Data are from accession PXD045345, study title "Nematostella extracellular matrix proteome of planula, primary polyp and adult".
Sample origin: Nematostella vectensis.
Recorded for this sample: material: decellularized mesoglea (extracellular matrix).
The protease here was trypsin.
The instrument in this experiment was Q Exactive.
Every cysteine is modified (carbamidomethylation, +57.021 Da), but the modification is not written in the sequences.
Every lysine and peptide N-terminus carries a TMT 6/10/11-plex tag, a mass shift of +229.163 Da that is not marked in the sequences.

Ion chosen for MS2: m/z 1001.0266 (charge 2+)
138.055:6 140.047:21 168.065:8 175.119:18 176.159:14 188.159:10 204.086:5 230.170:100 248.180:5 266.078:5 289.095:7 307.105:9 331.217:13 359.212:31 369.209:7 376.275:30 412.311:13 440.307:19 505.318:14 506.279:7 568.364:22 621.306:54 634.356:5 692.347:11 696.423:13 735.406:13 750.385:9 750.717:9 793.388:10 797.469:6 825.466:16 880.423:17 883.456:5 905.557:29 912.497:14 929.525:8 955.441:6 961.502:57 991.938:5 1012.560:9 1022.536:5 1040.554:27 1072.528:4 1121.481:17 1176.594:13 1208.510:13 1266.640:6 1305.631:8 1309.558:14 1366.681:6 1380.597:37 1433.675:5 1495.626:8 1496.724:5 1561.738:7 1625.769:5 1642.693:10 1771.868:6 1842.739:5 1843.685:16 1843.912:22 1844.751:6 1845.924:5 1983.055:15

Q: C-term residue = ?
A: K (lysine).

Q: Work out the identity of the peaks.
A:
230.170 → intact tag
376.275 → y1
412.311 → a2
440.307 → b2
505.318 → y2
568.364 → b3
634.356 → y3
696.423 → b4
735.406 → y4
797.469 → a5
825.466 → b5
912.497 → b6
961.502 → y6
1012.560 → a7
1022.536 → b7-H2O
1040.554 → b7
1072.528 → y7-NH3
1176.594 → y8
1266.640 → b9
1305.631 → y9
1433.675 → y10
1496.724 → b11
1561.738 → y11
1625.769 → b12

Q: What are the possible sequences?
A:
* PIQQESQPETEEK | confident, 99%

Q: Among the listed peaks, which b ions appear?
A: b2, b3, b4, b5, b6, b7, b9, b11 and b12.

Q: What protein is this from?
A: Cytoplasmic dynein 1 intermediate chain 2 (NEMVEDRAFT_v1g158934, A7RI29), residues 40 to 52.